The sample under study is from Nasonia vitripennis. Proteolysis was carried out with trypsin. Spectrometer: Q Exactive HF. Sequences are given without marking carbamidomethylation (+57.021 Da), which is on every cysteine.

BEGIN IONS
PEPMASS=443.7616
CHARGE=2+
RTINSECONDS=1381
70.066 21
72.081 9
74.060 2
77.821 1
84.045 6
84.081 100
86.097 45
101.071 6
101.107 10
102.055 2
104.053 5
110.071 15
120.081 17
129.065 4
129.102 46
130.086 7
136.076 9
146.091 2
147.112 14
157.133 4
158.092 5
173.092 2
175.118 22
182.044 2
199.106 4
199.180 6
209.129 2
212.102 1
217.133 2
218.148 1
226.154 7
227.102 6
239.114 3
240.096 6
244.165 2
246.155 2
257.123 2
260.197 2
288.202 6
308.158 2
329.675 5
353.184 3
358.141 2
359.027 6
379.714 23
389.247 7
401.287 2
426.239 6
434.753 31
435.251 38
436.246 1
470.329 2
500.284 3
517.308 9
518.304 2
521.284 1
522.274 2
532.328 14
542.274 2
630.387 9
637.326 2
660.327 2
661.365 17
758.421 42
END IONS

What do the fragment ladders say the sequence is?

The precursor has m/z 443.7616 and charge 2+, which gives a neutral mass of 885.509 Da.

y ions: C-terminus first, starting mass water plus a proton (19.018):
y1 175.118: +156.100 = R
y2 288.202: +113.084 = L/I
y3 401.287: +113.085 = L/I
y4 532.328: +131.041 = M
y5 661.365: +129.037 = E
y6 758.421: +97.056 = P
Mass difference, last y ion to MH+: 128.09 = K

matched_peptide = KPEMIIR; calculated_mass = 885.511 Da. The mass differences alone cannot distinguish L from I.

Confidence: very high, 99%
Labelled peaks: 70.066 [imm. P], 84.045 [imm. E-H2O], 84.081 [imm. K-NH3], 86.097 [imm. L/I], 101.107 [a1], 102.055 [imm. E], 104.053 [imm. M], 158.092 [y1-NH3], 175.118 [y1], 199.106 [internal PE-CO], 209.129 [b2-NH3], 226.154 [b2], 227.102 [internal PE], 288.202 [y2], 358.141 [internal PEM], 379.714 [y6(2+)], 401.287 [y3], 434.753 [parent-H2O(2+)], 435.251 [parent-NH3(2+)], 532.328 [y4], 661.365 [y5], 758.421 [y6]